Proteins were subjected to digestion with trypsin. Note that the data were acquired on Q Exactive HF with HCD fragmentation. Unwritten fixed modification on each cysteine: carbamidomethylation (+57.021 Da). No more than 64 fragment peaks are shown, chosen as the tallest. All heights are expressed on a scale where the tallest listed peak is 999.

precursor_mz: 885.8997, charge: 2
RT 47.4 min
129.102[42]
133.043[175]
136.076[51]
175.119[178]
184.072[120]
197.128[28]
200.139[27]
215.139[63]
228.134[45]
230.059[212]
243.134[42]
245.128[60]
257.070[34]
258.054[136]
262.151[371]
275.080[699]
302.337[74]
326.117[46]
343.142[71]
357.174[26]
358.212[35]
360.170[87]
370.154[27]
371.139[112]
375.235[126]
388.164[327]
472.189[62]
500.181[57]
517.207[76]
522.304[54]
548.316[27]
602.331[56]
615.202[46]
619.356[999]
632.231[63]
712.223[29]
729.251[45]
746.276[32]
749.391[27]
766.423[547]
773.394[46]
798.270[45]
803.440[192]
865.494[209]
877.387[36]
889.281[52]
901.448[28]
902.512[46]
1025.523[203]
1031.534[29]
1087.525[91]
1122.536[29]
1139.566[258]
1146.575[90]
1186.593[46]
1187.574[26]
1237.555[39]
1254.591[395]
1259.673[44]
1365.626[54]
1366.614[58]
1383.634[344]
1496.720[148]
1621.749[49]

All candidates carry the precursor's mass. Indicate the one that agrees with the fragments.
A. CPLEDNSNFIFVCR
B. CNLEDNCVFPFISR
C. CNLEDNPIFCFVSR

It is B, CNLEDNCVFPFISR.

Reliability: near certain, 99%
Matched peaks: {"a1": 133.043, "y1": 175.119, "internal-NL-CO": 200.139, "internal-LE-CO": 215.139, "internal-NL": 228.134, "internal-LE": 243.134, "y2-NH3": 245.128, "b2-H2O": 257.070, "b2-NH3": 258.054, "y2": 262.151, "b2": 275.080, "internal-NLE": 357.174, "y3-NH3": 358.212, "a3": 360.170, "b3-H2O": 370.154, "b3-NH3": 371.139, "y3": 375.235, "b3": 388.164, "b4-NH3": 500.181, "b4": 517.207, "y4": 522.304, "y5-NH3": 602.331, "b5-NH3": 615.202, "y5": 619.356, "b5": 632.231, "b6-NH3": 729.251, "b6": 746.276, "y6-NH3": 749.391, "y6": 766.423, "y7": 865.494, "p-NH3²⁺": 877.387, "b7-NH3": 889.281, "y8": 1025.523, "y9-NH3": 1122.536, "y9": 1139.566, "y10-NH3": 1237.555, "y10": 1254.591, "y11-H2O": 1365.626, "y11-NH3": 1366.614, "y11": 1383.634, "y12": 1496.720}